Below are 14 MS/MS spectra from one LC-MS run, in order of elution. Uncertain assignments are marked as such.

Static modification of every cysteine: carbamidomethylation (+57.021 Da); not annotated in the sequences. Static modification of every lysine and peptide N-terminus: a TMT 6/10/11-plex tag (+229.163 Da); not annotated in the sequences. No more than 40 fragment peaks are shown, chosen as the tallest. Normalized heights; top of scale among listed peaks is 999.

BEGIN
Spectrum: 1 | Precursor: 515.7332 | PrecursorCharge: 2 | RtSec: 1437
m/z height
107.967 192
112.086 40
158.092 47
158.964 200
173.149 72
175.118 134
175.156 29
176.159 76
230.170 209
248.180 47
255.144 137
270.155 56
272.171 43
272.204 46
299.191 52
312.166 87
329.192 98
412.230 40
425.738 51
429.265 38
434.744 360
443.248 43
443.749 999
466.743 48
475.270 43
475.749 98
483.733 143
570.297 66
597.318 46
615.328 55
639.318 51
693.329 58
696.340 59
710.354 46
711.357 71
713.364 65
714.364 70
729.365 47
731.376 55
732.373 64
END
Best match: S[+79.9663]SAM[+15.9949]GPR
Confidence: medium
Not ruled out: SS[+79.9663]AM[+15.9949]GPR, very low
These differ only in where the modification sits.
Interpreted peaks (first sequence):
mz,ion
112.086,imm R-NH3
158.092,y1-NH3
175.118,y1
230.170,cleaved tag
255.144,y2-NH3
272.171,y2
312.166,y3-NH3
329.192,y3
412.230,y4-CH4SO
466.743,parent-H3PO4++
483.733,parent-CH4SO++
570.297,y6-CH4SO

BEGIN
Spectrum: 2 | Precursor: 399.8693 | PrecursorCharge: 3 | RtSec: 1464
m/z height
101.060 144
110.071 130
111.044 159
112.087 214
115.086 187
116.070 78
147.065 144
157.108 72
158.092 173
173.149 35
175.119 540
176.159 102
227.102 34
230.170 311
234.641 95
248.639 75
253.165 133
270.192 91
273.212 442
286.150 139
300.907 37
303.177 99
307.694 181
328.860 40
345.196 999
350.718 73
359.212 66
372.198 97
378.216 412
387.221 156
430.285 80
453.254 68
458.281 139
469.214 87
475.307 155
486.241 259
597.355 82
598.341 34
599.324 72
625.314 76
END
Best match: DLRNS[+79.9663]QR
Confidence: high
Cleavages seen: 5 of 6 | Order not shown by the fragments: N4-S5
Interpreted peaks:
mz,ion
112.087,imm R-NH3
157.108,y1-H2O
158.092,y1-NH3
175.119,y1
230.170,cleaved tag
270.192,LR internal
286.150,y2-NH3
303.177,y2
307.694,b3++
345.196,b1
372.198,y3-H3PO4
378.216,y6-H3PO4++
430.285,a2
458.281,b2
486.241,y4-H3PO4
597.355,b3-NH3

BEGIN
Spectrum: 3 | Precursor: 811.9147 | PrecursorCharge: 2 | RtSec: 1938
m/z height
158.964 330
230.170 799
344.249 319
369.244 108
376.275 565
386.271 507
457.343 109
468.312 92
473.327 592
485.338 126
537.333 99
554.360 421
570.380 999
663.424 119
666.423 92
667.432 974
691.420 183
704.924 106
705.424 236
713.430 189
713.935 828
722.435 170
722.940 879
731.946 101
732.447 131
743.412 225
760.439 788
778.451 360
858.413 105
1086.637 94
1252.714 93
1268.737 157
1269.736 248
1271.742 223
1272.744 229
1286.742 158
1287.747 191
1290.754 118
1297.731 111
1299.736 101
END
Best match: RVS[+79.9663]HS[+79.9663]PPPK
Confidence: high
Cleavages seen: 6 of 8 | Order not shown by the fragments: S3-S5
Interpreted peaks:
mz,ion
230.170,cleaved tag
376.275,y1
386.271,b1
457.343,a2
468.312,b2-NH3
473.327,y2
485.338,b2
554.360,b3-H3PO4
570.380,y3
667.432,y4
691.420,b4-H3PO4
858.413,b5-H3PO4

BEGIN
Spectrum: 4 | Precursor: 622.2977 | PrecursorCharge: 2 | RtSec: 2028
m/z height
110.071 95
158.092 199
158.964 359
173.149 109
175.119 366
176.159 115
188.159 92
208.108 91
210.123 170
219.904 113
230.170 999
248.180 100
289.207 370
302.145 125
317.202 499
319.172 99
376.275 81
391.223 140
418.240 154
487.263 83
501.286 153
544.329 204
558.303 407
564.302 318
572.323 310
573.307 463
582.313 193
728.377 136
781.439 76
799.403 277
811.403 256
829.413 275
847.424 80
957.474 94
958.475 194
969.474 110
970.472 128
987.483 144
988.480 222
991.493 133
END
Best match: SPSASS[+79.9663]VGSR
Confidence: fairly high
Cleavages seen: 6 of 9 | Order not shown by the fragments: P2-S3, S5-S6, G8-S9
Interpreted peaks:
mz,ion
158.092,y1-NH3
175.119,y1
230.170,cleaved tag
289.207,a1
302.145,y3-NH3
317.202,b1
319.172,y3
418.240,y4
487.263,y5-H3PO4
501.286,b3
544.329,a4
572.323,b4
573.307,parent-H3PO4++
728.377,b6-H3PO4
829.413,y9-H3PO4

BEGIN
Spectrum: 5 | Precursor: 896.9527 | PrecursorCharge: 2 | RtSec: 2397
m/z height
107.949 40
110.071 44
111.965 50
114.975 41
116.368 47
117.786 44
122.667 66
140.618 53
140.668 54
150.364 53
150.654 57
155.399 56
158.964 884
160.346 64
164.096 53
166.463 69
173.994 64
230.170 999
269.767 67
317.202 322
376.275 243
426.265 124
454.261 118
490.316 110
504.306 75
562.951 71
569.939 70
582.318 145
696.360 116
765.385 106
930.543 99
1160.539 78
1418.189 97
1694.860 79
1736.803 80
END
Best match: SHQNS[+79.9663]PTELNK
Confidence: high
Cleavages seen: 7 of 10 | Order not shown by the fragments: P6-L9
Interpreted peaks:
mz,ion
110.071,imm H
230.170,cleaved tag
317.202,b1
376.275,y1
426.265,a2
454.261,b2
490.316,y2
582.318,b3
696.360,b4
765.385,b5-H3PO4
930.543,y6

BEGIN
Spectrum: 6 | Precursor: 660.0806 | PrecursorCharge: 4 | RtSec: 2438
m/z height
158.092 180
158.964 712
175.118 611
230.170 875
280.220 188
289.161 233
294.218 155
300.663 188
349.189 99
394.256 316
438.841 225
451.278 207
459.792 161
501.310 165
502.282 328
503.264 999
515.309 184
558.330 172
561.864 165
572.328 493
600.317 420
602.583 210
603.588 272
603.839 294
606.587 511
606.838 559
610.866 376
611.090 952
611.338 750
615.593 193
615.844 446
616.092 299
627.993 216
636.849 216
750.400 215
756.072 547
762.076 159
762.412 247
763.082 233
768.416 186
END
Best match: KAENQNES[+79.9663]SQGKS[+79.9663]IGGR
Confidence: low
Not ruled out: KAENQNESS[+79.9663]QGKS[+79.9663]IGGR, low; KAENQNES[+79.9663]S[+79.9663]QGKSIGGR, very low
These differ only in where the modification sits.
Interpreted peaks (first sequence):
mz,ion
158.092,y1-NH3
175.118,y1
230.170,cleaved tag
289.161,y3
294.218,b1++
394.256,b3++
451.278,b4++
515.309,b5++
572.328,b6++
636.849,b7++

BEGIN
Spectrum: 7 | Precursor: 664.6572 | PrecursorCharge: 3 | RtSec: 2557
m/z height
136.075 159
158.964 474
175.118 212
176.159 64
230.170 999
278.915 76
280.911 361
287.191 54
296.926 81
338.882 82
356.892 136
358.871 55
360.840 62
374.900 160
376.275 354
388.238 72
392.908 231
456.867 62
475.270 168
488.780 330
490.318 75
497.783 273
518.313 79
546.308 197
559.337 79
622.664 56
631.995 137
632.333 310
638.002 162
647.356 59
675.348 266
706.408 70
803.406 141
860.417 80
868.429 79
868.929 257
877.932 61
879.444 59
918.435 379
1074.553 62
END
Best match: GTSAEQDNRFS[+79.9663]NK
Confidence: high
Cleavages seen: 9 of 12 | Order not shown by the fragments: N8-S11
Interpreted peaks:
mz,ion
230.170,cleaved tag
287.191,b1
376.275,y1
388.238,b2
475.270,b3
488.780,y6-H3PO4++
490.318,y2
518.313,a4
546.308,b4
559.337,y3-H3PO4
631.995,parent-H3PO4+++
647.356,a5
675.348,b5
706.408,y4-H3PO4
803.406,b6
918.435,b7

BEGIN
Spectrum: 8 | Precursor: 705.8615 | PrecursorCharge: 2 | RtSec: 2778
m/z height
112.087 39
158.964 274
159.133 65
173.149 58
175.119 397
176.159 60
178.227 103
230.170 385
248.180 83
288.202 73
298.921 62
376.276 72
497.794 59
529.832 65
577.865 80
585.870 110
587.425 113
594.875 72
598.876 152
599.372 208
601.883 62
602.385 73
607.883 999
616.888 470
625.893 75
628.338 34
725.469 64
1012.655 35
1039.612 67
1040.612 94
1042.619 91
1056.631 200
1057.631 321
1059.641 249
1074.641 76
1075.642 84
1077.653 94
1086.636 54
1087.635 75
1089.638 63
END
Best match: KS[+79.9663]S[+79.9663]TTLR
Confidence: very low
Not ruled out: KS[+79.9663]ST[+79.9663]TLR, very low; KS[+79.9663]STT[+79.9663]LR, very low; KSS[+79.9663]T[+79.9663]TLR, very low
These differ only in where the modification sits.
Interpreted peaks (first sequence):
mz,ion
112.087,imm R-NH3
175.119,y1
230.170,cleaved tag
288.202,y2
587.425,b1

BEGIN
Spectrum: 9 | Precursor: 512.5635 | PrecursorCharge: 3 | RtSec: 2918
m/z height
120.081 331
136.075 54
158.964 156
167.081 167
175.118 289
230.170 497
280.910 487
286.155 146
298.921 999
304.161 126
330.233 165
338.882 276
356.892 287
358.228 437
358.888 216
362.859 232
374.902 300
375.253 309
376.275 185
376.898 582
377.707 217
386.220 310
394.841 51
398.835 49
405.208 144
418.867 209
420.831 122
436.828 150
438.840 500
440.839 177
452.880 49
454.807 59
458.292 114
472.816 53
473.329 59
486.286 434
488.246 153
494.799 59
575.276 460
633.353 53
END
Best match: QQFS[+79.9663]PSM[+15.9949]TER
Confidence: fairly high
Not ruled out: QQFSPS[+79.9663]M[+15.9949]TER, very low
These differ only in where the modification sits.
Cleavages seen: 6 of 9 | Order not shown by the fragments: S4-M7
Interpreted peaks (first sequence):
mz,ion
120.081,imm F
175.118,y1
230.170,cleaved tag
304.161,y2
330.233,a1
358.228,b1
405.208,y3
458.292,a2
486.286,b2
488.246,y4-CH4SO
575.276,y5-CH4SO
633.353,b3

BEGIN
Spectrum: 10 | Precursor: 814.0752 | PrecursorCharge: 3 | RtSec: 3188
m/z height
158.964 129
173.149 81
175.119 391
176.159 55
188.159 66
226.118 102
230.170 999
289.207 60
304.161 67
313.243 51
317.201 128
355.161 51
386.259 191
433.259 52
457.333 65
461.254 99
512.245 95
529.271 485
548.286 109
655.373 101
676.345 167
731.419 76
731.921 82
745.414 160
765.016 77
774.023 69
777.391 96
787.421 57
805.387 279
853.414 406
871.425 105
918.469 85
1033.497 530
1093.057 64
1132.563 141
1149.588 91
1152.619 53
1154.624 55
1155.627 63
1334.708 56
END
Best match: SGSSQELDVKPSAS[+79.9663]PQER
Confidence: fairly high
Not ruled out: SGSSQELDVKPS[+79.9663]ASPQER, very low
These differ only in where the modification sits.
Cleavages seen: 12 of 17 | Order not shown by the fragments: G2-S3, P11-S14, P15-Q16
Interpreted peaks (first sequence):
mz,ion
175.119,y1
226.118,PQ internal
230.170,cleaved tag
289.207,a1
304.161,y2
317.201,b1
355.161,PQE internal
433.259,a3
457.333,VK internal
461.254,b3
512.245,y4-NH3
529.271,y4
548.286,b4
655.373,y10-H3PO4++
676.345,b5
745.414,b10++
777.391,a6
805.387,b6
853.414,y8-H3PO4
918.469,b7
1033.497,b8
1132.563,b9

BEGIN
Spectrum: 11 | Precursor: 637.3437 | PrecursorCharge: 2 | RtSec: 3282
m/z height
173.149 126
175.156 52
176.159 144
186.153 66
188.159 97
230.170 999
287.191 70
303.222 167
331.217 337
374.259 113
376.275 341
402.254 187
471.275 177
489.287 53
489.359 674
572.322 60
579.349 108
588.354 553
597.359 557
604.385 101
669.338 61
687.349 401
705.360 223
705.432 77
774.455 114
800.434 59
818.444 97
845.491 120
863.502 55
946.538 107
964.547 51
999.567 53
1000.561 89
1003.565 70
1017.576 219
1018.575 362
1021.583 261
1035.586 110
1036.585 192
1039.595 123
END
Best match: TAS[+79.9663]TDLK
Confidence: medium
Not ruled out: TAST[+79.9663]DLK, very low
These differ only in where the modification sits.
Interpreted peaks (first sequence):
mz,ion
230.170,cleaved tag
303.222,a1
331.217,b1
374.259,a2
376.275,y1
402.254,b2
471.275,b3-H3PO4
489.359,y2
572.322,b4-H3PO4
588.354,parent-H3PO4++
604.385,y3
687.349,b5-H3PO4
705.432,y4
774.455,y5-H3PO4
800.434,b6-H3PO4
845.491,y6-H3PO4

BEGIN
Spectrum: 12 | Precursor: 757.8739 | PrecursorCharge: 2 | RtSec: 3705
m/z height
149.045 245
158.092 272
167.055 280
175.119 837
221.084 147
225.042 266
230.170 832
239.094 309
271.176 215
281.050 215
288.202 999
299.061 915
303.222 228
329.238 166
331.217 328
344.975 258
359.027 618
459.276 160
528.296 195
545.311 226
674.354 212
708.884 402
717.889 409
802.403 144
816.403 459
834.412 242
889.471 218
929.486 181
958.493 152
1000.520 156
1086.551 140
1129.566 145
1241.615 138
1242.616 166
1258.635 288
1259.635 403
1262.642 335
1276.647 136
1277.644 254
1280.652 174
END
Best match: TQS[+79.9663]SSNLAELR
Confidence: fairly high
Cleavages seen: 5 of 10 | Order not shown by the fragments: S4-E9
Interpreted peaks:
mz,ion
158.092,y1-NH3
175.119,y1
230.170,cleaved tag
271.176,y2-NH3
288.202,y2
303.222,a1
331.217,b1
459.276,b2
528.296,b3-H3PO4
708.884,parent-H3PO4++
816.403,b6-H3PO4
889.471,y8
929.486,b7-H3PO4
958.493,y9-H3PO4
1000.520,b8-H3PO4
1086.551,y10-H3PO4
1129.566,b9-H3PO4

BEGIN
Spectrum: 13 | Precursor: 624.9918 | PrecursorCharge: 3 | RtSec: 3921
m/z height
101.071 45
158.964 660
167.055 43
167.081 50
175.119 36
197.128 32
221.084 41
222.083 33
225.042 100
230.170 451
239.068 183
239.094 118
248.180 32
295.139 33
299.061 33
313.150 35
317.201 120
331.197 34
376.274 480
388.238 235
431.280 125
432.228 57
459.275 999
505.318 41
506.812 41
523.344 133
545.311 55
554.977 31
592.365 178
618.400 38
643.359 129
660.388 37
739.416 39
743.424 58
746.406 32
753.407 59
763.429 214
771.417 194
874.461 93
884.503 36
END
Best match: SAAPSQLQGNS[+79.9663]FK
Confidence: high
Cleavages seen: 8 of 12 | Order not shown by the fragments: P4-S5, Q8-S11
Interpreted peaks:
mz,ion
101.071,imm Q
230.170,cleaved tag
295.139,PSQ-H2O internal
313.150,PSQ internal
317.201,b1
376.274,y1
388.238,b2
431.280,a3
459.275,b3
523.344,y2
592.365,y3-H3PO4
643.359,b5
743.424,a6
753.407,b6-H2O
763.429,y5-H3PO4
771.417,b6
884.503,b7

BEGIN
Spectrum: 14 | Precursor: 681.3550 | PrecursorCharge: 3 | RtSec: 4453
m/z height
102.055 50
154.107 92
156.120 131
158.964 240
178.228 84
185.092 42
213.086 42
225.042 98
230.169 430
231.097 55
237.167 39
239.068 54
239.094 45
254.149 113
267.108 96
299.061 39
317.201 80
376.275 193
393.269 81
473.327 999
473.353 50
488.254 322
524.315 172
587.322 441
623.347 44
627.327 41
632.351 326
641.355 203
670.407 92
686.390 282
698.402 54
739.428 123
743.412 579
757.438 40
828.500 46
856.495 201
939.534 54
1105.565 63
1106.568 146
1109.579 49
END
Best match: EEVVGLTETSS[+79.9663]QPK
Confidence: medium
Not ruled out: EEVVGLTETS[+79.9663]SQPK, very low
These differ only in where the modification sits.
Interpreted peaks (first sequence):
mz,ion
102.055,imm E
213.086,TE-H2O internal
230.169,cleaved tag
231.097,TE internal
237.167,y2++
376.275,y1
473.327,y2
488.254,b2
587.322,b3
670.407,y4-H3PO4
686.390,b4
743.412,b5
757.438,y5-H3PO4
828.500,a6
856.495,b6
939.534,b7-H2O

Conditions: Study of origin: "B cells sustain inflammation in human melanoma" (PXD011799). Sample species: Homo sapiens. The study asks how melanoma-secreted factors change tumor-associated and peripheral blood B cells. EBV-immortalized B cells from melanoma patients were cultured in autologous melanoma-conditioned medium or control (mock) medium and profiled by TMT-labelled proteomics and phosphoproteomics alongside RNA-seq. Recorded for this sample: material: EBV-immortalized B cells (peripheral blood and tumor-associated); extract: TiO2 phosphopeptide enrichment; fraction: 9. Proteins were proteolysed with trypsin. Data were collected with HCD fragmentation on Orbitrap Fusion Lumos.